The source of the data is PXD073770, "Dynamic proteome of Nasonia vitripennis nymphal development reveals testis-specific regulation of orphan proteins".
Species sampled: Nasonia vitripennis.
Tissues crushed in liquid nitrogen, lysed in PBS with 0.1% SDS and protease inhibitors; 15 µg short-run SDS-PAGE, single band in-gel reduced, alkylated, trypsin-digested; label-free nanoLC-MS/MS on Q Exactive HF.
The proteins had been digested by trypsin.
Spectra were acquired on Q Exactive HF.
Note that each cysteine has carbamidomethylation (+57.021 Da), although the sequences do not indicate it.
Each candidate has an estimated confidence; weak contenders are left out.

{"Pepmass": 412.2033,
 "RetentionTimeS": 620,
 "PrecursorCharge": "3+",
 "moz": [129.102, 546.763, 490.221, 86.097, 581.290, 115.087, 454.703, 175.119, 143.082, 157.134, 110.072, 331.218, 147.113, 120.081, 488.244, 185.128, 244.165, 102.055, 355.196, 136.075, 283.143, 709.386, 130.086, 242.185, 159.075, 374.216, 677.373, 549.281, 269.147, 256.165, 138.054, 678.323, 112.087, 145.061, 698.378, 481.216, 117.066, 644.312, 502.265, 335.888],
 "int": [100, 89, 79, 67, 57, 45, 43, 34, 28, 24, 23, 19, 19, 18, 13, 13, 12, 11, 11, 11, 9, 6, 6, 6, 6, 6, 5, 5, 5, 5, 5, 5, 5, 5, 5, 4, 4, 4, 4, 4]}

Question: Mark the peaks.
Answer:
  175.119 y1 +R
  331.218 y2 +R
  454.703 y7^2+
  490.221 y8^2+ +A
  546.763 y9^2+ +L
  143.082 b2 +AA
  256.165 b3 +L
  644.312 y5-NH3
  481.216 y8-H2O^2+
  115.087 a2
  157.134 int AL-CO
  159.075 int AS
  185.128 int AL
  86.097 L/I immonium
  112.087 R-NH3 immonium

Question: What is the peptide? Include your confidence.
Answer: AALASCSQDRR
Posterior probability: 0.99

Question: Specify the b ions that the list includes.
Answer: b2 and b3.

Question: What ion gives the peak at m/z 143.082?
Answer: The ion b2 accounts for m/z 143.082: the first 2 residues (AA), charge 1+.